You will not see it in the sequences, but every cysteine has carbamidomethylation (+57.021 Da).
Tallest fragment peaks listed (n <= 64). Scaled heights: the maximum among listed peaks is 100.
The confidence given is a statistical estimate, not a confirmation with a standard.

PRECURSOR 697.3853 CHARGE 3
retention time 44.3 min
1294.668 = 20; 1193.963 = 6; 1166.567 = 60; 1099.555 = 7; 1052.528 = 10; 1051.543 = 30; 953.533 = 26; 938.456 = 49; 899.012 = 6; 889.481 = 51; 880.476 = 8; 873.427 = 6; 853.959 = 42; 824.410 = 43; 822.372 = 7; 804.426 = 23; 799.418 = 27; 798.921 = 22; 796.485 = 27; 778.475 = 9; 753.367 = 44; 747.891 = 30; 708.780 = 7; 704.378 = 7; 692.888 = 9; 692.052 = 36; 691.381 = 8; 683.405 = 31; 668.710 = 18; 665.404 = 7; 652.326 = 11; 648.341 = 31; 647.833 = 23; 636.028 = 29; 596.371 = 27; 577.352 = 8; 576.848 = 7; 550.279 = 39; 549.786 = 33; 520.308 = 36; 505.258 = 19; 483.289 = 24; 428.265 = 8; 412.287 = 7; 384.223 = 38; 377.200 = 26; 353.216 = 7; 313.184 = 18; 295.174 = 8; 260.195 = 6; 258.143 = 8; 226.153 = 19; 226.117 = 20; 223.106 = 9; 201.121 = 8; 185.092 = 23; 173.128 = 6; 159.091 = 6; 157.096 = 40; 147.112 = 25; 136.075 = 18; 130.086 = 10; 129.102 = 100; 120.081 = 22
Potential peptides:
#1 SPKAVISIKDLNATFQTEK [0.99]
Formula: C93H156N24O30
Calculated mass: 2089.1419 Da
Precursor mass error: -3.8 ppm
Intensity explained: 74%
Marked peaks:
* 120.081 = Imm-F
* 129.102 = y1-18
* 130.086 = y1-17
* 147.112 = y1
* 157.096 = b3^2
* 173.128 = int(IS-28)
* 185.092 = b2
* 201.121 = int(IS)
* 226.153 = int(PK)
* 258.143 = y2-18
* 295.174 = b3-18
* 313.184 = b3
* 377.200 = y3
* 384.223 = b4
* 412.287 = int(KAVI)
* 483.289 = b5
* 505.258 = y4
* 520.308 = b10^2
* 576.848 = b11^2
* 577.352 = b11^2 13C
* 596.371 = b6
* 647.833 = y11^2
* 652.326 = y5
* 665.404 = b7-18
* 683.405 = b7
* 691.381 = precursor-18^3
* 704.378 = y12^2
* 747.891 = y13^2
* 753.367 = y6
* 778.475 = b8-18
* 796.485 = b8
* 804.426 = y14^2
* 824.410 = y7
* 853.959 = y15^2
* 880.476 = y16-18^2
* 889.481 = y16^2
* 938.456 = y8
* 953.533 = y17^2
* 1051.543 = y9
* 1166.567 = y10
* 1294.668 = y11

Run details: Species: Homo sapiens. Enzyme used for proteolysis: trypsin. Fragmentation technique: HCD.